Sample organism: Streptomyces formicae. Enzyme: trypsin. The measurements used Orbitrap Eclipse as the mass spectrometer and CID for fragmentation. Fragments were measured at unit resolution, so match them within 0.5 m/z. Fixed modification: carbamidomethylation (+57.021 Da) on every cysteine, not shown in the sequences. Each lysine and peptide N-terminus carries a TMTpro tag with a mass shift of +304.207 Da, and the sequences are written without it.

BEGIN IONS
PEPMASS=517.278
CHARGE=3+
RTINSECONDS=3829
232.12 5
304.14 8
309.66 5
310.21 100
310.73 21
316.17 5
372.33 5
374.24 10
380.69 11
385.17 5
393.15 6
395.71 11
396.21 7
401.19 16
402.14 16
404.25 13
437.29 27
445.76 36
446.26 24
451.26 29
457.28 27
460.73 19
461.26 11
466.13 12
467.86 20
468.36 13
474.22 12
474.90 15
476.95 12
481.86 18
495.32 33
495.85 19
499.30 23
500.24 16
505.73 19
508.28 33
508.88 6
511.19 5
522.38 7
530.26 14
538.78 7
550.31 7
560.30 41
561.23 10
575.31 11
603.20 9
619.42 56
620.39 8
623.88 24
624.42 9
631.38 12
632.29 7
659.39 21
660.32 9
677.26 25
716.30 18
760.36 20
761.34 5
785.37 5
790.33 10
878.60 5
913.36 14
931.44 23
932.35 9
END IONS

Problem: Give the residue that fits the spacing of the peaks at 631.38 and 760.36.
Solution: The spacing of 128.98 matches glutamate (E), whose residue mass is 129.04.

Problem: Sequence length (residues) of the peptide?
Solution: Number of residues: 11.

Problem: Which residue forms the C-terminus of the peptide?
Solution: Residue: arginine (R).

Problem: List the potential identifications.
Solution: AALAELM[Oxidation]EPER
Confidence: 99%
Runners-up: none in contention

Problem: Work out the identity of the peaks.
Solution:
mz,ion
560.30,b3
495.32,y8++
437.29,b6++
677.26,y5
623.88,b9++
760.36,b5
401.19,y3
530.26,y4
631.38,b4
395.71,y6++
575.31,b8++
380.69,b5++
561.23,b3 isotope
790.33,y6
304.14,y2
761.34,b5 isotope

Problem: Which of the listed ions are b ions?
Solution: b3, b4, b5, b6, b8 and b9.

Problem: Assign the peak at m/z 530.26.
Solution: That peak, m/z 530.26, is y4: the last 4 residues (EPER), charge 1+.

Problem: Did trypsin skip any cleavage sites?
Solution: Zero.

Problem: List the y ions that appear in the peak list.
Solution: y2, y3, y4, y5, y6 and y8.